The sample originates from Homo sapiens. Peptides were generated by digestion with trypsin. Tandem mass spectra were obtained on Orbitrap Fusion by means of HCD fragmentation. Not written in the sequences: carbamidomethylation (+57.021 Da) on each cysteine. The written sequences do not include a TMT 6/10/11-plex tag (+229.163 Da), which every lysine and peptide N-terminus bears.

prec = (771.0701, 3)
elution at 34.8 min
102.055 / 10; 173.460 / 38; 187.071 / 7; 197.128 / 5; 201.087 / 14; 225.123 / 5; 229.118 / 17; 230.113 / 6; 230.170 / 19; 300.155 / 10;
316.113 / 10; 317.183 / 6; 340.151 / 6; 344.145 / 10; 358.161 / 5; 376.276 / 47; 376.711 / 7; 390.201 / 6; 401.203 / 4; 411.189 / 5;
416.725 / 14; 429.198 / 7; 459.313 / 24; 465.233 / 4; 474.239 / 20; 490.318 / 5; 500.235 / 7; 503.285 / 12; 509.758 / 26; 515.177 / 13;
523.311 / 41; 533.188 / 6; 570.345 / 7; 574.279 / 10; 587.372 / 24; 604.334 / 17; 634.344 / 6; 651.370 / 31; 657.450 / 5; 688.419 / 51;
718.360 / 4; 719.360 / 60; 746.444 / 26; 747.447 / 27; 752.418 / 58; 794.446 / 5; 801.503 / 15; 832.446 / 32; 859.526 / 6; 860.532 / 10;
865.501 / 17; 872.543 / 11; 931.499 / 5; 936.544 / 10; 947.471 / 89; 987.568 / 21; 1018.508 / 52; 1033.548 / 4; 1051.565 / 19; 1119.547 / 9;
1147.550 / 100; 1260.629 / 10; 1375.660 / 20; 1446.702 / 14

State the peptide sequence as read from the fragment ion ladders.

The precursor at m/z 771.0701, charge 3+, has a neutral mass of 2310.188 Da.

y series, read from the C-terminus, starting from water plus a proton (19.018):
y1 376.276: +357.258 = K(+229.16)
y2 523.311: +147.035 = M(+15.99)
y3 651.370: +128.059 = Q
y4 752.418: +101.048 = T
y5 865.501: +113.083 = L/I
y6 936.544: +71.043 = A
y7 1051.565: +115.021 = D
Gap between the last y ion and the whole peptide (MH+): 1259.63 = an open gap

In the b series, reading runs from the N-terminus and begins at a proton (1.007):
b1 390.201: +389.194 = C(+57.02) with the terminal +229.16
b2 503.285: +113.084 = L/I
b3 604.334: +101.049 = T
b4 719.360: +115.026 = D
b5 832.446: +113.086 = L/I
b6 947.471: +115.025 = D
b7 1018.508: +71.037 = A
b8 1147.550: +129.042 = E
b9 1260.629: +113.079 = L/I
b10 1375.660: +115.031 = D
b11 1446.702: +71.042 = A

The matched sequence, CLTDLDAEIDALTQM[Oxidation]K, has a theoretical mass of 2310.185 Da. Note that the steps do not separate L from I.

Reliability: confident
Interpreted peaks: y1 at 376.276 | y2 at 523.311 | y3 at 651.370 | y4 at 752.418 | y4++ at 376.711 | y5 at 865.501 | y6 at 936.544 | y7 at 1051.565 | b1 at 390.201 | b2 at 503.285 | b3 at 604.334 | b4 at 719.360 | b5 at 832.446 | b6 at 947.471 | b7 at 1018.508 | b8 at 1147.550 | b9 at 1260.629 | b10 at 1375.660 | b11 at 1446.702 | y2-CH4SO at 459.313 | y3-CH4SO at 587.372 | y3-NH3 at 634.344 | y4-CH4SO at 688.419 | y5-CH4SO at 801.503 | y6-CH4SO at 872.543 | y7-CH4SO at 987.568 | y7-H2O at 1033.548 | int(DA) at 187.071 | int(AE) at 201.087 | int(DL) at 229.118 | int(TQ) at 230.113 | int(LDA) at 300.155 | int(DAE) at 316.113 | int(EID-H2O) at 340.151 | int(DLD) at 344.145 | int(EID) at 358.161 | int(DALT) at 401.203 | int(LDAE) at 429.198 | imm(E) at 102.055 | tag ion at 230.170